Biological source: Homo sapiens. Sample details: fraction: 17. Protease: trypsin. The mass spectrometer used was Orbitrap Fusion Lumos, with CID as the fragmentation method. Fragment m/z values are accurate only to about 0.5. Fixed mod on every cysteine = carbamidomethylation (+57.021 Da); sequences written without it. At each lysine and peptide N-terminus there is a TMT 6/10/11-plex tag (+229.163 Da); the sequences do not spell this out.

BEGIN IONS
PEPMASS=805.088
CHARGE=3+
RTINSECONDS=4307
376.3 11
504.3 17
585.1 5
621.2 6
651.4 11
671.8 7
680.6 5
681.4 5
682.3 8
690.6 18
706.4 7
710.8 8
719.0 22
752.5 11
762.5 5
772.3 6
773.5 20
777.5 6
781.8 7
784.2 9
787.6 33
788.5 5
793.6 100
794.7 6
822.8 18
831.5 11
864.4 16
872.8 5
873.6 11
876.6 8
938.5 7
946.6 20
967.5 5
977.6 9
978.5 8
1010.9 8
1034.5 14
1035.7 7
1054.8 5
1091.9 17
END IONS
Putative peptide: GVFAGTNTGPNNSNTTFQK, 99%
Formula: C99[13C]8H167N27[15N]2O34; Theoretical neutral mass: 2412.2439 Da; Bonds covered: 9 of 18; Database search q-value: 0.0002; Protein match: Bcl-2-associated transcription factor 1 (BCLAF1, Q9NYF8); Observed mass: 2412.242 Da
Marked peaks: y11^2+ 719.0, b17-H2O^2+ 946.6, y10^2+ 690.6, y2 504.3, b9 1034.5, y3 651.4, y4 752.5, y1 376.3, b15^2+ 831.5, b8 977.6, b7 876.6, b9 M+1 1035.7, y10-H2O^2+ 681.4, y6 967.5, b6 762.5, b16-H2O^2+ 872.8